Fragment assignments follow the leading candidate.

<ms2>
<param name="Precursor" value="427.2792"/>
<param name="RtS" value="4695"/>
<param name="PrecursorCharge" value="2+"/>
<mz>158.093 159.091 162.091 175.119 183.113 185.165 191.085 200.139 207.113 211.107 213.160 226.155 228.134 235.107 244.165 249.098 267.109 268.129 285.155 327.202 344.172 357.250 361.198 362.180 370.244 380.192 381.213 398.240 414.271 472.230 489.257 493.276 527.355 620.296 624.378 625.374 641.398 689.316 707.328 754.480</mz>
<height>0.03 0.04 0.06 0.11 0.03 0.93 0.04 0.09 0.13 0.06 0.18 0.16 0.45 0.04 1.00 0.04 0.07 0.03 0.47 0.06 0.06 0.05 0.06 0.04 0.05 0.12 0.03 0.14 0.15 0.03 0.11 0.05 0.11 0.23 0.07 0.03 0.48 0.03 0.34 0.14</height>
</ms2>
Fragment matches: 185.165 [a2], 200.139 [internal IN-CO], 213.160 [b2], 226.155 [y2-H2O], 228.134 [internal IN], 244.165 [y2], 285.155 [internal NLG], 327.202 [b3], 357.250 [y3], 398.240 [internal INLG], 414.271 [y4], 527.355 [y5], 641.398 [y6], 754.480 [y7]
Likeliest peptide: VINLGLPK [99%]
PTMs: none; Theoretical neutral mass: 852.5433 Da; Backbone bonds with an ion: 6 of 7; From protein: Sulfotransferase family protein (SPO2648, Q5LQ48); Location: 7-14; Protein's organism: Ruegeria pomeroyi; Measured neutral mass: 852.544 Da; Order not fixed by the main ion series: P7-K8

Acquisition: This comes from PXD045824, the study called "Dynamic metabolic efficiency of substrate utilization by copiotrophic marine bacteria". The study covers Alteromonas macleodii and Ruegeria pomeroyi DSS-3. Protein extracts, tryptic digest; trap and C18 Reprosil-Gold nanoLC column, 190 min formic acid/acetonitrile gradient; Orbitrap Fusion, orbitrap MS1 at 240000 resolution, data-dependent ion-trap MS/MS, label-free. Experimental condition: strain: DSS-3; material: cells; medium: glucose + acetate. Cleavage enzyme: trypsin. Spectra from Orbitrap Fusion.